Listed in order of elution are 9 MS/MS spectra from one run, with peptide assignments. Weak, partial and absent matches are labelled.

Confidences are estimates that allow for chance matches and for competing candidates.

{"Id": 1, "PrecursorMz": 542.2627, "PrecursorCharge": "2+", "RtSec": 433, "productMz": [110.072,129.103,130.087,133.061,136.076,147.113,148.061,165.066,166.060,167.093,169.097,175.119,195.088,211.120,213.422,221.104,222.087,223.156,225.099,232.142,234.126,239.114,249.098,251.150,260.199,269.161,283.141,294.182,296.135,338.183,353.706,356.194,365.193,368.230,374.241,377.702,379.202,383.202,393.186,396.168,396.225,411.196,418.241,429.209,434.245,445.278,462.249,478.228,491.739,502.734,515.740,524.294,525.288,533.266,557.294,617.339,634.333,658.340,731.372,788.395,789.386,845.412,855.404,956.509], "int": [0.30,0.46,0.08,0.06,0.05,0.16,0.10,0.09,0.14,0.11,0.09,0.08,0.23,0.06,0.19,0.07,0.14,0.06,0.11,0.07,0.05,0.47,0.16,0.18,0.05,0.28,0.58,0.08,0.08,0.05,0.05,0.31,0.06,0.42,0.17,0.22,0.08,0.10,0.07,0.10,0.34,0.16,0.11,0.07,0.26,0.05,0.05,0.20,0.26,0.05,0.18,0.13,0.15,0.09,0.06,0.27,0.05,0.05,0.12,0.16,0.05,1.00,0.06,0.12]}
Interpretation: THGGPTD[Carbamidomethyl]SVR, 35%; alternatively none of these, 65%
Observed mass: 1082.511 Da
Marked peaks: y8 (845.412), b2 (239.114), Imm-H (110.072), y9²⁺ (491.739), y7 (788.395), y6 (731.372), y4 (533.266), y1 (175.119), b3 (296.135), b2-H2O (221.104), a2 (211.120)

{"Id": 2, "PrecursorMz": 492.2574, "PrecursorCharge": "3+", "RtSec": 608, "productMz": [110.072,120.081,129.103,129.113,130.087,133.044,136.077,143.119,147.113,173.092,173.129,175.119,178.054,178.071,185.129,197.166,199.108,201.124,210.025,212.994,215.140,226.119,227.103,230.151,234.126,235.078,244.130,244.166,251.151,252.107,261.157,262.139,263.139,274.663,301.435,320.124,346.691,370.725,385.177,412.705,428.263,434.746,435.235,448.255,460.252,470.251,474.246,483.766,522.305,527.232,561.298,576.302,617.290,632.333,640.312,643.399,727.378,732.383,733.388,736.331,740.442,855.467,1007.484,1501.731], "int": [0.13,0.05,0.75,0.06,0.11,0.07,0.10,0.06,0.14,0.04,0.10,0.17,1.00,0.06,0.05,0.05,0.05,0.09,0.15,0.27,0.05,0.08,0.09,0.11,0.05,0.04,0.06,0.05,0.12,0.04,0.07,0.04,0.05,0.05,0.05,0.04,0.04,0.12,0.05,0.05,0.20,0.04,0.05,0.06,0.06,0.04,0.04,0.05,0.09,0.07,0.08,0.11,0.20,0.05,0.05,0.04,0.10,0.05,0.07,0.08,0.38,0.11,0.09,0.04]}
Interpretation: IHEM[Oxidation]ITTATAQNK selected as M+1, 90%
Modified residues: oxidation on M4
Chemical formula: C61H104N18O22S
Calculated mass: 1472.7293 Da
Cleavages seen: 9 of 12
From protein: glucuronosyltransferase (ugt2a1, A0A8M1NX95)
Observed mass: 1473.750 Da (M+1 peak)
Marked peaks: y1-H2O (129.103), y1 (147.113), Imm-H (110.072), b2 (251.151), y1-NH3 (130.087), y5 (561.298), y2 (261.157), b4 (527.232), y7 (733.388), y4 (460.252), y2-NH3 (244.130), b7-H2O²⁺ (412.705), y6 (632.333), b5 (640.312)

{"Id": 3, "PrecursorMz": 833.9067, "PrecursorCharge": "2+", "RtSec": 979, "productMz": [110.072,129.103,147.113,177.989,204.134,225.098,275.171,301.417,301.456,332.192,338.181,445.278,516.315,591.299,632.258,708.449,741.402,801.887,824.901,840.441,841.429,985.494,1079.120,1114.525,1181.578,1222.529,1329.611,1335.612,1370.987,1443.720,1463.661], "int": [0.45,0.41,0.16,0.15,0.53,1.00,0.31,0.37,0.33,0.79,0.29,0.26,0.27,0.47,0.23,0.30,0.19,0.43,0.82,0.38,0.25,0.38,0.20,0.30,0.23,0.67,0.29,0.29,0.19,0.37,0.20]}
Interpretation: HSLSQEEN[Ammonia-loss]GSVAIGAGK, 70%; alternatively none of these, 30%
Observed mass: 1665.799 Da
Marked peaks: b2 (225.098), precursor-H2O²⁺ (824.901), y4 (332.192), b12 (1222.529), y2 (204.134), Imm-H (110.072), y1-H2O (129.103), y11 (985.494), y3 (275.171), y12 (1114.525), b3 (338.181), y14 (1329.611), b13 (1335.612), y6 (516.315), y5 (445.278), b15 (1463.661), y1 (147.113)

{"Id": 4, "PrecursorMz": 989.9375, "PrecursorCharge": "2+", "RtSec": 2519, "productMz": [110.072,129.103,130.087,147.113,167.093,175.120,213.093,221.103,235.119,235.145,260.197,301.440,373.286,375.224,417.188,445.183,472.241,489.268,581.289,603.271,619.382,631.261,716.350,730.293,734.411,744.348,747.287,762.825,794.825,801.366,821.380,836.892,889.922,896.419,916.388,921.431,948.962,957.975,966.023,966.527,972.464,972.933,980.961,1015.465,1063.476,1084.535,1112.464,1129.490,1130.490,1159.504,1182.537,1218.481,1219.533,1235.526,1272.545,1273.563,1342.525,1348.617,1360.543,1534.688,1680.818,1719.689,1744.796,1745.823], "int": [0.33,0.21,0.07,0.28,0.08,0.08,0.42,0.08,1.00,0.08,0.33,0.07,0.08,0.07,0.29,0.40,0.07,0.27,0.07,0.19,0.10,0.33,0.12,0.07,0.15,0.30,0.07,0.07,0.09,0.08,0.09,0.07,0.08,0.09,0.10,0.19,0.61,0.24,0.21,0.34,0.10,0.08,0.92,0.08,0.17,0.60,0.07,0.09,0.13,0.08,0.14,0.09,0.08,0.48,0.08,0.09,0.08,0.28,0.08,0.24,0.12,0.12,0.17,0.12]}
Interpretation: YSGHWLGDNGANW[Dioxidation]NDIK, 90%
Modified residues: dioxidation on W13
Chemical formula: C87H119N25O29
Calculated mass: 1977.8606 Da
Mass error: -0.1 ppm
Cleavages seen: 11 of 16
From protein: Sucrase-isomaltase, intestinal (si, A0AC58HWA7)
Observed mass: 1977.860 Da
Marked peaks: y11 (1235.526), b4 (445.183), y2 (260.197), Imm-H (110.072), b5 (631.261), b6 (744.348), a4 (417.188), y1 (147.113), y12 (1348.617), y4 (489.268), y13 (1534.688), y1-H2O (129.103), a5 (603.271), y9 (1063.476), b15 (1719.689), a6 (716.350), b8 (916.388), y6 (821.380), b7 (801.366), b12 (1272.545), y4-NH3 (472.241), y1-NH3 (130.087), y3 (375.224)

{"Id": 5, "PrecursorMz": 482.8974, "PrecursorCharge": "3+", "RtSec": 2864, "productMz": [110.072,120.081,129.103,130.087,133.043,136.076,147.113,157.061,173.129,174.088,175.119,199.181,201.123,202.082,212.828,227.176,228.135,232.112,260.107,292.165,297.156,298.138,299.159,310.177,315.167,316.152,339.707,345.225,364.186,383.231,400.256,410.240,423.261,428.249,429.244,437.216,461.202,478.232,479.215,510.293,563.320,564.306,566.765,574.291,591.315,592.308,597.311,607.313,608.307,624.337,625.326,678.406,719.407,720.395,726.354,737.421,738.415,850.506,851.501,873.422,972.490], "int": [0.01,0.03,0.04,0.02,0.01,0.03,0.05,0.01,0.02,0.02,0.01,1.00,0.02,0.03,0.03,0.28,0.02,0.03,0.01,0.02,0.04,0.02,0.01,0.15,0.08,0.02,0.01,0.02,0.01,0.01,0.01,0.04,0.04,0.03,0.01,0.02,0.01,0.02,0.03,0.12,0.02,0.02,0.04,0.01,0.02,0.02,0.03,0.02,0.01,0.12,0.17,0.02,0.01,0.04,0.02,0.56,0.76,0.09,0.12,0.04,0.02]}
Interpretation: NSIC[Carbamidomethyl]VFEHDIGR, 90%
Modified residues: carbamidomethylation on C4
Chemical formula: C61H95N19O20S
Calculated mass: 1445.6721 Da
Mass error: -1.2 ppm
Cleavages seen: 8 of 11
From protein: Amine oxidase (aoc2, A0A8M1N4I9)
Observed mass: 1445.670 Da
Marked peaks: b3 (315.167), b3-H2O (297.156), y7 (873.422), y9²⁺ (566.765), y5 (597.311), b2 (202.082), Imm-F (120.081), y7²⁺ (437.216), b3-NH3 (298.138), a2 (174.088), y3 (345.225), y8-NH3²⁺ (478.232), y6 (726.354), y8 (972.490), y5²⁺ (299.159), Imm-C(cam) (133.043), y1 (175.119), Imm-H (110.072)

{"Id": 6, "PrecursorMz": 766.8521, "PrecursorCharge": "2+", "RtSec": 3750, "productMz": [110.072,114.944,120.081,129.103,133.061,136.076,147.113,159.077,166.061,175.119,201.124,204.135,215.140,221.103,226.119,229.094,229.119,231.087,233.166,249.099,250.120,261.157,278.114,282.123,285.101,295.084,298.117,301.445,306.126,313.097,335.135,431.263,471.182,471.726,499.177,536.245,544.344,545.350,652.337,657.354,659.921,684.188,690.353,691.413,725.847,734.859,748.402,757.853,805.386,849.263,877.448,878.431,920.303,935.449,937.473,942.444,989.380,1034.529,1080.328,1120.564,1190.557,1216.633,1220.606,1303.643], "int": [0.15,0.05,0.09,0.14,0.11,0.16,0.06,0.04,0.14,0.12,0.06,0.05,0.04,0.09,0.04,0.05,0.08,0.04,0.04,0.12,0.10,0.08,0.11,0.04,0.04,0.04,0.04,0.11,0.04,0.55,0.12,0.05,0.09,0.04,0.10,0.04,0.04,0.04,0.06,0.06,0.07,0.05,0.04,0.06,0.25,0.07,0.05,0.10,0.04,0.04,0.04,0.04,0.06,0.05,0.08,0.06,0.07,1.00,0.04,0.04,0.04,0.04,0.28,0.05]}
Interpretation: [Formyl]-HM[Oxidation]WPGDLSAVYGR, 85%; alternatively none of these, 15%
Modified residues: formylation on the N-terminus and oxidation on M2
Chemical formula: C68H97N19O20S
Calculated mass: 1531.6878 Da
Mass error: +1.2 ppm
Cleavages seen: 6 of 12
From protein: Alpha-amylase (amy2a, Q6P5J0)
Observed mass: 1531.690 Da
Marked peaks: y10 (1034.529), b2 (313.097), y11 (1220.606), Imm-Y (136.076), Imm-H (110.072), b1 (166.061), y1 (175.119), b2-CH4SO (249.099), b3 (499.177), precursor-H2O²⁺ (757.853), a3 (471.182), y9 (937.473), int(DL) (229.119), int(LS) (201.124), y6 (652.337), y12-CH4SO (1303.643), y7-NH3 (748.402), b2-H2O (295.084), int(SA) (159.077), a2 (285.101)

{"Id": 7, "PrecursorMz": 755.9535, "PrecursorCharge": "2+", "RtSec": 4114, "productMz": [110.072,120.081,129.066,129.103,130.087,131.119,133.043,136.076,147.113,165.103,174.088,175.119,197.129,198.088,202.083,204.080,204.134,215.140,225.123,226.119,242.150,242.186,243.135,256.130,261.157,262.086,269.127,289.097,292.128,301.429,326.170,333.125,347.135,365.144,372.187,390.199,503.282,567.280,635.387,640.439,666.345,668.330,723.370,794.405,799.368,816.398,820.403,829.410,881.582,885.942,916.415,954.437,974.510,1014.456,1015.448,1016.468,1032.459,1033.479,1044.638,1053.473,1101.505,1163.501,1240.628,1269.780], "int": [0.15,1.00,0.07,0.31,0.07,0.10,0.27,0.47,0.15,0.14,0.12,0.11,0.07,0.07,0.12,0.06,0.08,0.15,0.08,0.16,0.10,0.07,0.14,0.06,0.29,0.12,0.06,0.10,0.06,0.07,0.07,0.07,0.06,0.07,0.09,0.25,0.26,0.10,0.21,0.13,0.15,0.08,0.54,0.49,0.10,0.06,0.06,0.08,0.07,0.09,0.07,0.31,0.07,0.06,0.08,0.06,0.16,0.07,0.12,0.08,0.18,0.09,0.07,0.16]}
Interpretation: LQPQYLQPLVAIK, 85%; alternatively none of these, 15%
Modified residues: none
Chemical formula: C72H119N17O18
Calculated mass: 1509.8919 Da
Mass error: +0.4 ppm
Cleavages seen: 5 of 12
From protein: Sodium/potassium-transporting ATPase subunit beta (atp1b1a, Q6NYH5)
Observed mass: 1509.892 Da
Marked peaks: Imm-Y (136.076), y1-H2O (129.103), y11²⁺ (635.387), y1 (147.113), y6 (640.439), y9 (1044.638), b2 (242.150), b2-NH3 (225.123), y1-NH3 (130.087), y2-H2O (242.186), y8 (881.582)

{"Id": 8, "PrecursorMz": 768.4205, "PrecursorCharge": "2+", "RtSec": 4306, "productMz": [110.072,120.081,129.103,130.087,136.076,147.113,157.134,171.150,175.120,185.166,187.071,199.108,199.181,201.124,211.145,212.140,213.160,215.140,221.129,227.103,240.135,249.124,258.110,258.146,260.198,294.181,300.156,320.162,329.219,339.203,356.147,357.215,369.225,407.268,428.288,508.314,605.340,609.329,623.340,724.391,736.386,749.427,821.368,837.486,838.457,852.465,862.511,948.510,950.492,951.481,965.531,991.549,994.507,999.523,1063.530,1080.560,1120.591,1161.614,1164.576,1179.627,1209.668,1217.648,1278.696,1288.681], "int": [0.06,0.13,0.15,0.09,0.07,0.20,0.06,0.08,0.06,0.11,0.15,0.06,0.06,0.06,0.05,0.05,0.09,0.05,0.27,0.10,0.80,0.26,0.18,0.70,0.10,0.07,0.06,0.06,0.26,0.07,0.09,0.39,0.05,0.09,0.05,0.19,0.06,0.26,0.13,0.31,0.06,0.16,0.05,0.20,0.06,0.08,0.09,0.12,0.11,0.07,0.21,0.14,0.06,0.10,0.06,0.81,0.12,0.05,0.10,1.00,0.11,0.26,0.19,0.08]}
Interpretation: GSLVVDQLTDTFIK, 75%; alternatively none of these, 25%
Observed mass: 1534.826 Da
Marked peaks: y10 (1179.627), y9 (1080.560), b3-H2O (240.135), b3 (258.146), b4 (357.215), y6 (724.391), int(TF-CO) (221.129), a4 (329.219), int(TF) (249.124), y8 (965.531), y1 (147.113), y11 (1278.696), y4 (508.314), y1-H2O (129.103), Imm-F (120.081), y5 (623.340), y8-NH3 (948.510), int(LV-CO) (185.166), y2 (260.198), y3 (407.268), y1-NH3 (130.087), int(LV) (213.160), b4-H2O (339.203), int(SL) (201.124), y9-NH3 (1063.530), y10-H2O (1161.614), int(LT) (215.140)

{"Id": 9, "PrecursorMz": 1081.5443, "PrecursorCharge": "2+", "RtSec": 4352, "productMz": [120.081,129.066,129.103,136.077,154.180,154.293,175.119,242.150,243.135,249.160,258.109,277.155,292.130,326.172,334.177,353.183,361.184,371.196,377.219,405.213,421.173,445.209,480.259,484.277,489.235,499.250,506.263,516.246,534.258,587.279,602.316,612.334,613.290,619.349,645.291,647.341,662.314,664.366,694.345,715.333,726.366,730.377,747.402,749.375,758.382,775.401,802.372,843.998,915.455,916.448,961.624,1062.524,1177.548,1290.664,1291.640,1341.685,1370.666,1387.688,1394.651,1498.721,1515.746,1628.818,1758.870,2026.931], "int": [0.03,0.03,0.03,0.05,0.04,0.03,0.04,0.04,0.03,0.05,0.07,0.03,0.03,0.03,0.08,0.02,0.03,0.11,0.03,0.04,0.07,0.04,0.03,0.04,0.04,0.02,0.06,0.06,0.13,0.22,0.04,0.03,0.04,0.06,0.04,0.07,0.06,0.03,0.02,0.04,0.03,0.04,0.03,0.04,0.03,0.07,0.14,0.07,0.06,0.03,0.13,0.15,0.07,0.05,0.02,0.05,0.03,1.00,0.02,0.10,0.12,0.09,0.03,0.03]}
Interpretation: LYGAELQPLDFISQPEAS[Formyl]R, 85%; alternatively none of these, 15%
Modified residues: formylation on S18
Chemical formula: C97H148N24O32
Calculated mass: 2161.0691 Da
Mass error: +2.3 ppm
Cleavages seen: 14 of 18
From protein: Serpin B6 (serpinb1l3, Q7T309)
Observed mass: 2161.074 Da
Marked peaks: y12 (1387.688), y5 (587.279), y9 (1062.524), y7 (802.372), b5 (534.258), y13 (1515.746), int(ELQ) (371.196), y13-NH3 (1498.721), y14 (1628.818), b3 (334.177), y10 (1177.548), int(GAE) (258.109), int(YGAE) (421.173), b6 (647.341), b7 (775.401), a6 (619.349), b5-H2O (516.246), y8 (915.455), a5 (506.263), a2 (249.160), Imm-Y (136.077), y1 (175.119), y6 (715.333), b4 (405.213), y13-H2O²⁺ (749.375), int(LQ) (242.150), int(PLD) (326.172), Imm-F (120.081), a4 (377.219), b2 (277.155), y12-NH3 (1370.666), int(YGA) (292.130), y13²⁺ (758.382), y3 (361.184), int(EL) (243.135), a7 (747.402), int(GA) (129.066), int(ELQ-H2O) (353.183), y12²⁺ (694.345)

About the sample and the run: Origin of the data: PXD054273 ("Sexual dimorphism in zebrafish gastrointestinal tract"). The biological source of the sample is Danio rerio. Sample details: material: gastrointestinal tract. The protein sample was treated with trypsin for digestion. Mass spectrometer Q Exactive HF, fragmentation HCD.